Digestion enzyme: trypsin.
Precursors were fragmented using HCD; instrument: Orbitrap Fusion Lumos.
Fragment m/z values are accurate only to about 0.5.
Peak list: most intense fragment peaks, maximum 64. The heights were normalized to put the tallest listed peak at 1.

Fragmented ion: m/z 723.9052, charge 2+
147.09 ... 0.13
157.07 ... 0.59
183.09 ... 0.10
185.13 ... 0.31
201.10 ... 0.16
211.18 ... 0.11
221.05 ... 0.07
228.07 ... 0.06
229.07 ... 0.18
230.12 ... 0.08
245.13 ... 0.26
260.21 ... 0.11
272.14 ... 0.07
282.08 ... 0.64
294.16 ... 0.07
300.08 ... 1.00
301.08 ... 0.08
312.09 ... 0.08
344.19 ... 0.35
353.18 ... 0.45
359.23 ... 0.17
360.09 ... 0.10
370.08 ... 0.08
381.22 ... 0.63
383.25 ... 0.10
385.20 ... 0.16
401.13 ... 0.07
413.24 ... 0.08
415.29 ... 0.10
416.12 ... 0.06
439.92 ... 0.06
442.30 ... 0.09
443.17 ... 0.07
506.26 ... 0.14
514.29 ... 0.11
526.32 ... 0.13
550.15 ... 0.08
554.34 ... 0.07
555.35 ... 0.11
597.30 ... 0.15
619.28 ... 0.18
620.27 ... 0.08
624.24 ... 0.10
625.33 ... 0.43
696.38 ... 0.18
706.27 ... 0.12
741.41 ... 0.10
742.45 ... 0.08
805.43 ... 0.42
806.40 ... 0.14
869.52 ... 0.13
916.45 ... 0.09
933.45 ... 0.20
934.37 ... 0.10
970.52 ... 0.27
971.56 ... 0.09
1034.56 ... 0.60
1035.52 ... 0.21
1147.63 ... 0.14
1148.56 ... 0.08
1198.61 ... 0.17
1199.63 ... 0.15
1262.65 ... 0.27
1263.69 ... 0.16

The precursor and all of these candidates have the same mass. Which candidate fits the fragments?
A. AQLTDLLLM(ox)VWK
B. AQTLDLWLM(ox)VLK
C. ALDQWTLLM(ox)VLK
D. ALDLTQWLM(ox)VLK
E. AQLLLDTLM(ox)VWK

ALDLTQWLM(ox)VLK, listed as D. Matched b and y ion counts: 3 for A, 8 for B, 9 for C, 14 for D and 2 for E.

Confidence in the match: 99%
Fragment ions: y1 = 147.09 | a2 = 157.07 | b2 = 185.13 | y2 = 260.21 | a3 = 272.14 | b3-18 = 282.08 | b3 = 300.08 | y3 = 359.23 | a4 = 385.20 | b4 = 413.24 | y4 = 506.26 | b5 = 514.29 | y5 = 619.28 | y5 isotope = 620.27 | b6-18 = 624.24 | b6-17 = 625.33 | y6 = 805.43 | y6 isotope = 806.40 | y7-17 = 916.45 | y7 = 933.45 | y7 isotope = 934.37 | y8 = 1034.56 | y8 isotope = 1035.52 | y9 = 1147.63 | y9 isotope = 1148.56 | y10 = 1262.65 | y10 isotope = 1263.69